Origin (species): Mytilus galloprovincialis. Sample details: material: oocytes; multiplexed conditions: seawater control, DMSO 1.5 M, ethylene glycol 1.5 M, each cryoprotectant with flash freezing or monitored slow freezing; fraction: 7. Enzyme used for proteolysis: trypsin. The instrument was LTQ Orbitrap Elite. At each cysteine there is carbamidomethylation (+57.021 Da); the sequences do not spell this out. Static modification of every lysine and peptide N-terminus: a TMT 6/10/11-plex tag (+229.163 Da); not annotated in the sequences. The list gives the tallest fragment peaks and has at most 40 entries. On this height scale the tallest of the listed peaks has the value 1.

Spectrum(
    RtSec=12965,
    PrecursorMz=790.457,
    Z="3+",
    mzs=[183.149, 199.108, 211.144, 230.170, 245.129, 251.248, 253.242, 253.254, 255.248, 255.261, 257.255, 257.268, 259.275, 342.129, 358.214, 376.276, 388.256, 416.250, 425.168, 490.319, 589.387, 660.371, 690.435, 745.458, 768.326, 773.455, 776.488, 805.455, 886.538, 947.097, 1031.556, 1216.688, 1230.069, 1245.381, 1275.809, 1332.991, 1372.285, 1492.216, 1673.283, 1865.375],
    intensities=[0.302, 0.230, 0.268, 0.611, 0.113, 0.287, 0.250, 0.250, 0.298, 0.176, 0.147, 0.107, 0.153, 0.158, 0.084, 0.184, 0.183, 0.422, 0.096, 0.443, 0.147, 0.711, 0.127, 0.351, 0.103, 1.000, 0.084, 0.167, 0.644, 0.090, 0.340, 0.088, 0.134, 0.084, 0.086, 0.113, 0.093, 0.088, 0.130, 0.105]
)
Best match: WPFILPILEPEDTVNK 99%
Modified residues: only the fixed ones; Molecular formula: C108[13C]8H179N21[15N]2O29; Monoisotopic mass: 2368.3448 Da; Protein's organism: Mytilus galloprovincialis
Ion assignments: y1 = 376.28; y2 = 490.32; y3 = 589.39; y4 = 690.44; y5 = 805.46; y7 = 1031.56; b1 = 416.25; b3 = 660.37; b4 = 773.46; b5 = 886.54; a1 = 388.26; a4 = 745.46; int. LP-CO = 183.15; int. LP = 211.14; int. PF = 245.13; int. PED = 342.13; int. PFI = 358.21; whole tag = 230.17